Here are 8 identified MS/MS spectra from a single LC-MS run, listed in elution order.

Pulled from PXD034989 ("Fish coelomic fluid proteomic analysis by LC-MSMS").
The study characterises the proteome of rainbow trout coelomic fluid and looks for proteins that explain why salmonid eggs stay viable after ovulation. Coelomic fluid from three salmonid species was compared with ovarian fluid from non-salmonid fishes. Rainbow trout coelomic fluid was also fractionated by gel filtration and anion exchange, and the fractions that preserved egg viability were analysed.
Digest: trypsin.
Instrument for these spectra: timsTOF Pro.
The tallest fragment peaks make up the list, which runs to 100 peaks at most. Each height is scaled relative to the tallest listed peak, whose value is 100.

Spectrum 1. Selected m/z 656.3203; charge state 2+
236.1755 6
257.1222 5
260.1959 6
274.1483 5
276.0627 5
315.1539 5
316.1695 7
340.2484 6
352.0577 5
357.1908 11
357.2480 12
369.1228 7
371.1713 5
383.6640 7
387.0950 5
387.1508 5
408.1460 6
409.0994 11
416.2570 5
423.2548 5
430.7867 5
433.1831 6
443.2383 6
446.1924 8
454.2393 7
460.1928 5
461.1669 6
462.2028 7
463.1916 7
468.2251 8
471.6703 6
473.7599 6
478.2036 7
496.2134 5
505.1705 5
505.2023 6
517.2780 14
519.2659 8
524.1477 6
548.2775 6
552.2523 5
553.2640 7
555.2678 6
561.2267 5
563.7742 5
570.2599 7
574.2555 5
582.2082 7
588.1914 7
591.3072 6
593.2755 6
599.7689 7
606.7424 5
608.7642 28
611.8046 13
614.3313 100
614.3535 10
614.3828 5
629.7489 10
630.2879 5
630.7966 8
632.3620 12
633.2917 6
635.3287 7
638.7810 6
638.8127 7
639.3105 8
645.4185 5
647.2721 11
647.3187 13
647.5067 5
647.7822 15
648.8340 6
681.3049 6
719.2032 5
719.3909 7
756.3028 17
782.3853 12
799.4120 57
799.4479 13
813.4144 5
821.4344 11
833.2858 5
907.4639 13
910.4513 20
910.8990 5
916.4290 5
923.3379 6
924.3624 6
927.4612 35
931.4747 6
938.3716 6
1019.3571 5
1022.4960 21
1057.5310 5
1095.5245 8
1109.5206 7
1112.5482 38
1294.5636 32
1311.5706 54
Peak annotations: y2 +LK at 260.20; y3 +P at 357.25; y4 +C(cam) at 517.28; y5 +P at 614.33; y7 +GQ at 799.41; y8 +Q at 927.46; y10 +GQ at 1112.55; b3 +AQG at 257.12; b6 +QQG at 570.26; y7-NH3 at 782.39; y10-NH3 at 1095.52; b5-NH3 at 496.21; b6-H2O at 552.25; b9-NH3 at 938.37; prec-H2O(2+) at 647.32; internal C(cam)PL at 371.17; internal PC(cam)PL at 468.23
Likeliest peptide: AQGQQGQPC(cam)PLK
Estimated probability: 90%
Intensity explained: 33%
Precursor neutral mass: 1310.626 Da

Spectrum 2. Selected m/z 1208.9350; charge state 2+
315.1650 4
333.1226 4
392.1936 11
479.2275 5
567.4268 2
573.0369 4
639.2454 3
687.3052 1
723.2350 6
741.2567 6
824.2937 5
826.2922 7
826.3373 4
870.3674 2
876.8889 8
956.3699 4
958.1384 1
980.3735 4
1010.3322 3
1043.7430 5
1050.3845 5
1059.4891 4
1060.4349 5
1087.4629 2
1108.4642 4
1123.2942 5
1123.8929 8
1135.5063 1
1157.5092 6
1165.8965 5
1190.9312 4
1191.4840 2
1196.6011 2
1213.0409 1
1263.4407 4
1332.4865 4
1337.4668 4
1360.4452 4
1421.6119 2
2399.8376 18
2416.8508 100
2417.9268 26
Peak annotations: y3 +NMK at 392.19; y4 +S at 479.23; y7 +MWC(cam) at 956.37; y10 +SEC(cam) at 1332.49; b3 +ATC(cam) at 333.12; b6 +TEC(cam) at 723.24; b7 +T at 824.29; prec at 2416.85
Likeliest peptide: ATC(cam)TEC(cam)TSSSSEC(cam)MWC(cam)SNMK
Estimated probability: 90%
Intensity explained: 45%
Precursor neutral mass: 2415.855 Da

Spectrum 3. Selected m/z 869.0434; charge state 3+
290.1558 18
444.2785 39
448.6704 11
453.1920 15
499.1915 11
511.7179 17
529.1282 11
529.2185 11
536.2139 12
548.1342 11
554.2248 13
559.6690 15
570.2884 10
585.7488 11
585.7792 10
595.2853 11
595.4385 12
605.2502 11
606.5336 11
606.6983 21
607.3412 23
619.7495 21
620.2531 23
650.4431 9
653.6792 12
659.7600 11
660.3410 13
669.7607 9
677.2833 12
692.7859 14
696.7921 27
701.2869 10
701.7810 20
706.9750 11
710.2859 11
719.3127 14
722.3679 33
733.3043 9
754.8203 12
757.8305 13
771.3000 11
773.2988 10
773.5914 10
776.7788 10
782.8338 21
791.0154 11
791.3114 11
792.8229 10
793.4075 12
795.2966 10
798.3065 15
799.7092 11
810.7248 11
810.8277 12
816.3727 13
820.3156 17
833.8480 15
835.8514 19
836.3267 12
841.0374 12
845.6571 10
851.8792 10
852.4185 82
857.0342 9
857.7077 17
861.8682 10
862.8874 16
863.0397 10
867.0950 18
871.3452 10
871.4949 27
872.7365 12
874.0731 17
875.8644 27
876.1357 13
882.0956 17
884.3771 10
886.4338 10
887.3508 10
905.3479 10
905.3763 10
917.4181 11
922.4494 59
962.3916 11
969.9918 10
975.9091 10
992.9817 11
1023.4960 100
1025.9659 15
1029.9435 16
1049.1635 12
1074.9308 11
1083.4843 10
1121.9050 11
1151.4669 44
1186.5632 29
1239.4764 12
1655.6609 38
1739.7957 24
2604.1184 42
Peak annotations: y4 at 444.28; y5 +Y at 607.34; y6 +D at 722.37; y7 +A at 793.41; y8 +E at 922.45; y9 +T at 1023.50; y10 +Y at 1186.56; b8 at 905.38; b8(2+) at 453.19; b12(2+) at 710.29; b8-H2O at 887.35; b10-H2O at 1151.47; b11-NH3 at 1239.48; b11-H2O(2+) at 619.75; b11-NH3(2+) at 620.25; b12-H2O(2+) at 701.29; b12-NH3(2+) at 701.78; b14-NH3(2+) at 833.85; prec-H2O(3+) at 863.04
Likeliest peptide: GC(cam)KEEETAYTSYYTEADYPVTK
Estimated probability: 90%
Intensity explained: 30%
Precursor neutral mass: 2604.108 Da

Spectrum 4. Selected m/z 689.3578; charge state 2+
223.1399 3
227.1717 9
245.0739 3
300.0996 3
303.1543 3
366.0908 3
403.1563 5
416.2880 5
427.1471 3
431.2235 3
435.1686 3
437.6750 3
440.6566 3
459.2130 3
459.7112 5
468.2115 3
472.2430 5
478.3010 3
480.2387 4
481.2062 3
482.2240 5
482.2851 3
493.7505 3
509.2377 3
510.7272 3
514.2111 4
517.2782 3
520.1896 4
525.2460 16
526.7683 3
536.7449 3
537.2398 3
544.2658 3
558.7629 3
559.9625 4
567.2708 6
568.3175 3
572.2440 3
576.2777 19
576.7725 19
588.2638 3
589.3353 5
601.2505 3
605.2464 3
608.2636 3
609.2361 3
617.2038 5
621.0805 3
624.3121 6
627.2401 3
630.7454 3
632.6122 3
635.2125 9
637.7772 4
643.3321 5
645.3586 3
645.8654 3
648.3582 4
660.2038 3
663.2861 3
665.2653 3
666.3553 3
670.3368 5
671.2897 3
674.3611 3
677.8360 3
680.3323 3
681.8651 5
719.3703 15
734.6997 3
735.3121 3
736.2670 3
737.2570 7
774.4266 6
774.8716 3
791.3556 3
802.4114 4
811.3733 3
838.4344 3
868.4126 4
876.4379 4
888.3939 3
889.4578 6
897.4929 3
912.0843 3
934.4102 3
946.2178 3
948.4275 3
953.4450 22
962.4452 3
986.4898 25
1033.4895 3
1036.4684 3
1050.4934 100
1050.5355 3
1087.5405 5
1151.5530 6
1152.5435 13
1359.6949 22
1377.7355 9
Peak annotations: y4 at 416.29; y7 +MGD at 719.37; y9 +SM(ox) at 953.45; y10 +P at 1050.49; y11 +T at 1151.55; y11(2+) at 576.28; b2 +IL at 227.17; b9 at 962.45; y8-CH4SO at 802.41; y9-H2O(2+) at 468.21; y10-NH3 at 1033.49; y11-CH4SO at 1087.54; y11-H2O(2+) at 567.27; y12-NH3(2+) at 624.31; internal PSM(ox)MG at 520.19
Likeliest peptide: ILTPSM(ox)MGDVLGK
Estimated probability: 85%
Intensity explained: 36%
Precursor neutral mass: 1376.701 Da

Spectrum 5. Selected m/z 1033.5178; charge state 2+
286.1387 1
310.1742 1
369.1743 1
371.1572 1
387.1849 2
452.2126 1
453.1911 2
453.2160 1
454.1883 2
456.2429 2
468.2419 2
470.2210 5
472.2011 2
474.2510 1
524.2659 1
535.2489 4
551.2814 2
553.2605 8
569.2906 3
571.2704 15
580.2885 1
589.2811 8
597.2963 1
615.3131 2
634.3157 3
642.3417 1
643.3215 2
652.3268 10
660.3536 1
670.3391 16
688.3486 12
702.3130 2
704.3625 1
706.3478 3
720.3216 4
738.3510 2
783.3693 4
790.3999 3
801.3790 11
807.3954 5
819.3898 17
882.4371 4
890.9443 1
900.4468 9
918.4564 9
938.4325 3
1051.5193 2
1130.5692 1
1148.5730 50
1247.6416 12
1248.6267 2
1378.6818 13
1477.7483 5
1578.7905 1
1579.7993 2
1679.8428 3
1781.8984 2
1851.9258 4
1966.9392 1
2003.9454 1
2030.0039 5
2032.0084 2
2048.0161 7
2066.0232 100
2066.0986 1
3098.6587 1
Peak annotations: y2 +YK at 310.17; y4 +GT at 468.24; y5 +T at 569.29; y6 +H at 706.35; y7 +T at 807.40; y8 +M at 938.43; y9 +L at 1051.52; y10 +P at 1148.57; y11 +V at 1247.64; y12 +M at 1378.68; y13 +V at 1477.75; y14 +T at 1578.79; y15 +T at 1679.84; y16(2+) +T at 890.94; y17 +A at 1851.93; y18 +D at 1966.94; b3 +VDA at 286.14; b4 +T at 387.18; b6 +TT at 589.28; b7 +V at 688.35; b8 +M at 819.39; b9 +V at 918.46; y5-H2O at 551.28; y10-H2O at 1130.57; y11-H2O(2+) at 615.31; y16-NH3(2+) at 882.44; b4-H2O at 369.17; b5-H2O at 470.22; b6-H2O at 571.27; b7-H2O at 670.34; b8-H2O at 801.38; b9-H2O at 900.45; a7 at 660.35; prec at 2066.02; internal PLMTH at 580.29
Likeliest peptide: VDATTTVMVPLMTHTGTYK
Estimated probability: 99%
Intensity explained: 80%
Precursor neutral mass: 2065.021 Da

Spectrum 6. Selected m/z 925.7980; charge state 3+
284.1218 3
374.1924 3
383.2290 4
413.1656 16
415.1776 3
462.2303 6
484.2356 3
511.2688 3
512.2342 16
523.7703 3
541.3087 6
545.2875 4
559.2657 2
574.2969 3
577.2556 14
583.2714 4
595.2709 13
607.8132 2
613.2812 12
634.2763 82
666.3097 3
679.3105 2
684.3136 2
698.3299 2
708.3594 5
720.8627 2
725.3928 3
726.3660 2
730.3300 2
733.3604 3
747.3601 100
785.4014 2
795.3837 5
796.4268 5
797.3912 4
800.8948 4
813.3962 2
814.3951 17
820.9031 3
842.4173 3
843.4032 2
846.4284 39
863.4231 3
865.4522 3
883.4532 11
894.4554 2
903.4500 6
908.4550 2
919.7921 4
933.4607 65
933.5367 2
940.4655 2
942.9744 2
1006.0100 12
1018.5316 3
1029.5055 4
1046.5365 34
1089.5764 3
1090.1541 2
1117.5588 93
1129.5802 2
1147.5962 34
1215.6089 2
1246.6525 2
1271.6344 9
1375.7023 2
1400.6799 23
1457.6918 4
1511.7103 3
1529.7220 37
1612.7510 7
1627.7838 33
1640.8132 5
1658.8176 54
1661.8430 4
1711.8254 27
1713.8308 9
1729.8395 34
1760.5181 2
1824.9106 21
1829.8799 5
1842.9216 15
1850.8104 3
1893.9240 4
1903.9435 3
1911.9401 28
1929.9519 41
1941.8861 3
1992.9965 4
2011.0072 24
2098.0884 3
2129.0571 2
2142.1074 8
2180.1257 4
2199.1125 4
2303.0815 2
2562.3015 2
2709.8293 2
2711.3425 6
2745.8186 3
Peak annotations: y4 at 462.23; y5 +D at 577.26; y6 +G at 634.28; y7 +I at 747.36; y8 +V at 846.43; y9 +S at 933.46; y11 +TL at 1147.60; y11(2+) at 574.30; y12 +V at 1246.65; y13 +E at 1375.70; y16 +PGE at 1658.82; b5 at 541.31; b7 +PS at 725.39; b8 +A at 796.43; b9 +S at 883.45; b10 +Y at 1046.54; b10(2+) at 523.77; b11 +A at 1117.56; b12(2+) +P at 607.81; b13 +G at 1271.63; b14 +E at 1400.68; b15 +E at 1529.72; b17 +VT at 1729.84; b18 +L at 1842.92; b19 +S at 1929.95; b21 +VI at 2142.11; b22 +G at 2199.11; y7-NH3 at 730.33; y11-H2O at 1129.58; y16-H2O at 1640.81; y16-H2O(2+) at 820.90; b7-NH3 at 708.36; b9-H2O at 865.45; b10-NH3 at 1029.51; b15-H2O at 1511.71; b17-H2O at 1711.83; b18-H2O at 1824.91; b19-H2O at 1911.94; b20-H2O at 2011.01; b20-H2O(2+) at 1006.01; a10 at 1018.53; prec-H2O(3+) at 919.79; internal PGE at 284.12; internal PGEE at 413.17; internal PGEEV at 512.23; internal PGEEVT at 613.28
Likeliest peptide: VDAVRPSASYAPGEEVTLSVIGDSEAR
Estimated probability: 99%
Intensity explained: 80%
Precursor neutral mass: 2774.372 Da

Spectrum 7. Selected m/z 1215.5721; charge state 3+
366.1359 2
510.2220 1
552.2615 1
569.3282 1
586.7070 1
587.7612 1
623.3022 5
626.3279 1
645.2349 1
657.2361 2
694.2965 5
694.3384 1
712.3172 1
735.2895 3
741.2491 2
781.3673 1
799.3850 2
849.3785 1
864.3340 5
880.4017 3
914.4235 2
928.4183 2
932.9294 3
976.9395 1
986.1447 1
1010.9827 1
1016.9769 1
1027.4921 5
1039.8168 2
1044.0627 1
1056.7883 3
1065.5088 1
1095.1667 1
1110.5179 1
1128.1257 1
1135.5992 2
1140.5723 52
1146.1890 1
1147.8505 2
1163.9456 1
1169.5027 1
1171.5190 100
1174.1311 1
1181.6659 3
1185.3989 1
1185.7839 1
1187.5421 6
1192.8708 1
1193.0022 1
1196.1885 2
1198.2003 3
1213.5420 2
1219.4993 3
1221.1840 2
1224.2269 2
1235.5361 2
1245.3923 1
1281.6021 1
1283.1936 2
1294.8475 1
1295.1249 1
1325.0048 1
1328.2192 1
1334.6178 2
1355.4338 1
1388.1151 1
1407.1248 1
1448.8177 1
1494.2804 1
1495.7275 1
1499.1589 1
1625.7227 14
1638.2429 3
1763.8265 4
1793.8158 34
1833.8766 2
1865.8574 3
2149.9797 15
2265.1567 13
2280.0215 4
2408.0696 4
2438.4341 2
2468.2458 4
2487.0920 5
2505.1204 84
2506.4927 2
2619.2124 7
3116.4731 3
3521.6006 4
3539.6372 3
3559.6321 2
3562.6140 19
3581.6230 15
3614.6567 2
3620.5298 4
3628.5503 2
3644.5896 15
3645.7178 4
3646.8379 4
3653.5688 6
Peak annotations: y7 at 735.29; y8 +E at 864.33; y11 +PPL at 1171.52; y15 at 1625.72; y17 +PA at 1793.82; y18(2+) +A at 932.93; y21 +PTS at 2149.98; y23 +EE at 2408.07; y24 +P at 2505.12; b6 at 569.33; b8 +DD at 799.39; b9 +E at 928.42; b10 +V at 1027.49; b11 +I at 1140.57; y24-H2O at 2487.09; b8-H2O at 781.37; b18-H2O at 1833.88; internal PAPDE at 510.22; internal PDEIP at 552.26; internal PAPDEI at 623.30
Likeliest peptide: LGLGIDDDEVIPEEPTSAPAPDEIPPLEGDDDASR
Estimated probability: 90%
Intensity explained: 60%
Precursor neutral mass: 3643.694 Da

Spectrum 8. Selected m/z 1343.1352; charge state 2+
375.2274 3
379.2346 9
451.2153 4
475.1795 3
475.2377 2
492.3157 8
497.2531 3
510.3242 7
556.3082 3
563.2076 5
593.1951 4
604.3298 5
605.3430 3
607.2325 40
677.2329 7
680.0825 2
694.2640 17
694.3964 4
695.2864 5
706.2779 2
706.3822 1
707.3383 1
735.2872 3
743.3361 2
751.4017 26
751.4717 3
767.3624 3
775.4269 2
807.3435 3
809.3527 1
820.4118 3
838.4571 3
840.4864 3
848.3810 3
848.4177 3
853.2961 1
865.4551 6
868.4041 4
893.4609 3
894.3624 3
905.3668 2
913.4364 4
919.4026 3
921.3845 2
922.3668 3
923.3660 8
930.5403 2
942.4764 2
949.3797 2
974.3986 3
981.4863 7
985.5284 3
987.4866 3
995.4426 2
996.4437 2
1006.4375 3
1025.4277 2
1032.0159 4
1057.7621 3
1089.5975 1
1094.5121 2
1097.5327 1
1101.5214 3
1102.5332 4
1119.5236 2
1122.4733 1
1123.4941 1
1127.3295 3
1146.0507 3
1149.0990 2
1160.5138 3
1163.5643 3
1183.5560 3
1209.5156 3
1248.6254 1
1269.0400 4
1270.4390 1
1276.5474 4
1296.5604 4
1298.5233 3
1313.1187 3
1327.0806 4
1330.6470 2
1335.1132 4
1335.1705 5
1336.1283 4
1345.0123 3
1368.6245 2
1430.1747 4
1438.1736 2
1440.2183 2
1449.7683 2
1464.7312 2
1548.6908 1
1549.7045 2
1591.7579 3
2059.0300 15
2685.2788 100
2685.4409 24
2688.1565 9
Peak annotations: y6 at 735.29; y7 +L at 848.38; y8 +F at 995.44; y9 +V at 1094.51; y11 +DS at 1296.56; b5 at 604.33; b6 +F at 751.40; b7 +N at 865.46; b14 at 1591.76; y20-NH3(2+) at 1146.05; b7-NH3 at 848.42; prec at 2685.28; y8 iso1 at 996.44
Likeliest peptide: DVYILFNPWVAADSVFLDDSNER
Estimated probability: 90%
Intensity explained: 31%
Precursor neutral mass: 2684.256 Da